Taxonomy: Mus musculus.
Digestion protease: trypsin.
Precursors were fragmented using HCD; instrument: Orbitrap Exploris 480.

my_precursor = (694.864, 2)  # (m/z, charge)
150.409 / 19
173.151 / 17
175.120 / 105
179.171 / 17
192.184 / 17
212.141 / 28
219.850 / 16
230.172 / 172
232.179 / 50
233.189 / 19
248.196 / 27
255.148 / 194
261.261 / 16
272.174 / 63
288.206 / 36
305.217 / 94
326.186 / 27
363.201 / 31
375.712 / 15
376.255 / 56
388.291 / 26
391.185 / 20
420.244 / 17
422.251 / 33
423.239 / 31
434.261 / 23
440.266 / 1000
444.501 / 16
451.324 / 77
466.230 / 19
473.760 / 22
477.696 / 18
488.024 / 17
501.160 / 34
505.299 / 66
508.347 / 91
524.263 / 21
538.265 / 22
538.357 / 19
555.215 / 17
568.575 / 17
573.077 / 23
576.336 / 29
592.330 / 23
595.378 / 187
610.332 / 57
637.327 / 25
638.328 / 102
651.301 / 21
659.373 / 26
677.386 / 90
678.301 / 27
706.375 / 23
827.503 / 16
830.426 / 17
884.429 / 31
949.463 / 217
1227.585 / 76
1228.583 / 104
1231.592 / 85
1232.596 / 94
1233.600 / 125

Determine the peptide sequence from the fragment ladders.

At charge 2+, a precursor m/z of 694.864 gives a neutral mass of 1387.713 Da.

In the y series, reading runs from the C-terminus and begins at water plus a proton (19.018):
y1 175.120: +156.102 = R
y2 272.174: +97.054 = P
y4 440.266: +168.092 = a gap consistent with A + P
y? 884.429: +444.163 = a stretch of undetermined residues
From the last y ion to the intact peptide (MH+): 504.29 = a gap consistent with A + E, after taking off the terminal +304.21

Starting from a proton (1.007), the b series reads from the N-terminus:
b1 376.255: +375.248 = A with the terminal +304.21
b2 505.299: +129.044 = E
b3 592.330: +87.031 = S
b4 706.375: +114.045 = N
b6 949.463: +243.088 = a gap consistent with D + Q, or E + N, or G + W

From these steps alone: [+304.2071]-AESN<gap 243.088><gap 168.092>PR.

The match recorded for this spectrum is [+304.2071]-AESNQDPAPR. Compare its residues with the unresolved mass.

QD weighs 243.086, for the gap of 243.088.
PA weighs 168.090, for the gap of 168.092.
The whole peptide comes to 1387.702 Da, against 1387.713 measured.

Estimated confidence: 99%
Explained peaks: y1 175.120; y2 272.174; y4 440.266; y8 884.429; b1 376.255; b2 505.299; b3 592.330; b4 706.375; b6 949.463; y2-NH3 255.148; y3-NH3 326.186; y4-NH3 423.239; y5-NH3 538.265; whole tag 305.217